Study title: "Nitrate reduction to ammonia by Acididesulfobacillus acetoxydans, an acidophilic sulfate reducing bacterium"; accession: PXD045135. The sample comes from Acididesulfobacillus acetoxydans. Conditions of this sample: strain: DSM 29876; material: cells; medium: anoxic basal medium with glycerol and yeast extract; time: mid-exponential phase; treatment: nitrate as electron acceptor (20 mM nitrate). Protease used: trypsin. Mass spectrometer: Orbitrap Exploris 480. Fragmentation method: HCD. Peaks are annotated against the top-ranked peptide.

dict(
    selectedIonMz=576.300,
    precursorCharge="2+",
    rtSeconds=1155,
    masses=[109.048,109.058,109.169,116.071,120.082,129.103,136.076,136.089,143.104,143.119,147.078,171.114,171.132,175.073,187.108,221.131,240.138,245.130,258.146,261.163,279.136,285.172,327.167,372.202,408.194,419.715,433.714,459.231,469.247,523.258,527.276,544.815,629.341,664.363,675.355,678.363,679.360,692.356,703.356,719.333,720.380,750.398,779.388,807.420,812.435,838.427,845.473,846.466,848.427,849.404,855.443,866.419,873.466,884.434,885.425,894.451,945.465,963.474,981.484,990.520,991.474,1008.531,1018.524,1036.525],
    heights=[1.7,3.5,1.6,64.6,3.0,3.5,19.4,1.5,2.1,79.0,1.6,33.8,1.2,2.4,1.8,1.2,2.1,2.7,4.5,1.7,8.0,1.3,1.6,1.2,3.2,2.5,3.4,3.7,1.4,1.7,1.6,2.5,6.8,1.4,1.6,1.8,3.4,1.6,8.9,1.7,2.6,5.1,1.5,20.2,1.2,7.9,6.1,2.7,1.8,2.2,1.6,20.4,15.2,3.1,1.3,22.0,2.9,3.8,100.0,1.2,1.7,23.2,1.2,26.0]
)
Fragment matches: 116.071 (y1) | 120.082 (imm. F) | 136.076 (imm. Y) | 143.119 (a2) | 147.078 (int. SS-CO) | 171.114 (b2) | 175.073 (int. SS) | 187.108 (int. VS) | 240.138 (b3-H2O) | 245.130 (int. PF) | 258.146 (b3) | 279.136 (y2) | 327.167 (b4-H2O) | 372.202 (int. SGAR) | 408.194 (y3-H2O) | 523.258 (y4) | 629.341 (b7) | 679.360 (y5) | 750.398 (y6) | 807.420 (y7) | 845.473 (a9) | 873.466 (b9) | 894.451 (y8) | 963.474 (y9-H2O) | 981.484 (y9) | 1008.531 (a10) | 1018.524 (b10-H2O) | 1036.525 (b10)
Ranking:
1. AVSSGARPFYP, firm, 99%
Mods: none
Theoretical neutral mass: 1150.5771 Da
Intensity explained: 82%
Backbone bonds with an ion: 8 of 10
Protein match: 7-cyano-7-deazaguanine synthase (queC, A0A8S0XY03)
Protein positions: 227-237
Protein's organism: Acididesulfobacillus acetoxydans
Observed mass: 1150.585 Da